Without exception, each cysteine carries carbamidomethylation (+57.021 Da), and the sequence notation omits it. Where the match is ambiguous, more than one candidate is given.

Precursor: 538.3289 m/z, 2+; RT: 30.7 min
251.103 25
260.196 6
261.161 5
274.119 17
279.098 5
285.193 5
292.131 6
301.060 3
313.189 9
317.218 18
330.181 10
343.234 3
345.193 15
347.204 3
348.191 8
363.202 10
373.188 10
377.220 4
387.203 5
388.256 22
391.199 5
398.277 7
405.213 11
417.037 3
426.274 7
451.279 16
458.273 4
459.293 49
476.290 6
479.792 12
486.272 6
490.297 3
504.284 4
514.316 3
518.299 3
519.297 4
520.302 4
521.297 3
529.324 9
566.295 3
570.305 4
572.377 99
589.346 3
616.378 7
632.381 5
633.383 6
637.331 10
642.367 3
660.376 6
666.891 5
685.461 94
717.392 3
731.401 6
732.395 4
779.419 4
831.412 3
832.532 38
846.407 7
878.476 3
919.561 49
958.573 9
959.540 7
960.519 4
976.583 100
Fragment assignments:
260.20: y2
317.22: y3
388.26: y4
459.29: y5
572.38: y6
685.46: y7
343.23: y7++
832.53: y8
919.56: y9
976.58: y10
391.20: b4
504.28: b5
451.28: y9-H2O++
958.57: y10-H2O
479.79: y10-H2O++
373.19: b4-H2O
486.27: b5-H2O
363.20: a4
476.29: a5
529.32: parent-H2O++
261.16: int FL
274.12: int GSF-H2O
292.13: int GSF
313.19: int LAAG
330.18: int SFL-H2O
348.19: int SFL
405.21: int GSFL
Possible identities:
  VGSFLLAAGIK	99%
Mods: none; Molecular formula: C51H86N12O13; Theoretical neutral mass: 1074.6437 Da; Precursor mass error: -0.4 ppm; Explained intensity: 76%; Protein's organism: Myxococcus xanthus; Stretches of unproven order: I10-K11
Probably co-isolated: DHSIIAPFDGVITAR, 3+, precursor 537.95. Ions: y3 347.20, b5 566.30, y6 616.38, b6 637.33, y7 731.40, y8 878.48

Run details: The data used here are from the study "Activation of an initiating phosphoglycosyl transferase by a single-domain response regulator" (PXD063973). The specimen is from Myxococcus xanthus DK 1622. Sample details: strain: DK1622 background; material: cells. The proteins underwent trypsin digestion. Fragment spectra were generated by HCD and measured on Orbitrap Exploris 480.